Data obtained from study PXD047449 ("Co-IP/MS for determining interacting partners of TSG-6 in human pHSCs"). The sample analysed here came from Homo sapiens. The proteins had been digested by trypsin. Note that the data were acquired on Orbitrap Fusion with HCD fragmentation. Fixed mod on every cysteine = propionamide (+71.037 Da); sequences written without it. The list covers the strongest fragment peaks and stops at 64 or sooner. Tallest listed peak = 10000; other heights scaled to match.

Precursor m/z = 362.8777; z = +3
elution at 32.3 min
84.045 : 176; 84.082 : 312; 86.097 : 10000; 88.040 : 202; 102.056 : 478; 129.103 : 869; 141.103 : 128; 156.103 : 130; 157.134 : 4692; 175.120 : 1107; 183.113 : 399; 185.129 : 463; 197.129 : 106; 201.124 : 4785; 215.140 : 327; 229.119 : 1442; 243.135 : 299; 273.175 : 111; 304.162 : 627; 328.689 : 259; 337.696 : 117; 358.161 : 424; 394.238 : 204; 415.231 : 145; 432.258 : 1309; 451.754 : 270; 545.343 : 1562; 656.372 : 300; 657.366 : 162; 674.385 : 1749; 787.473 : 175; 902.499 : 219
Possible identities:
  AIDLEIKER (0.99)
Modified residues: none; Formula: C47H83N13O16; Calculated mass: 1085.6081 Da; Explained intensity: 95%; Bonds covered: 7 of 8; Taxon: Homo sapiens; Measured neutral mass: 1085.611 Da
Peak labels:
mz,ion
84.045,imm E-H2O
84.082,imm K-NH3
86.097,imm L/I
88.040,imm D
102.056,imm E
157.134,a2
175.120,y1
185.129,b2
201.124,ID-CO internal
215.140,LE-CO internal
229.119,ID internal
243.135,LE internal
273.175,y4^2+
304.162,y2
328.689,y5-H2O^2+
337.696,y5^2+
358.161,DLE internal
394.238,y6^2+
415.231,y3-NH3
432.258,y3
451.754,y7^2+
545.343,y4
656.372,y5-H2O
674.385,y5
787.473,y6
902.499,y7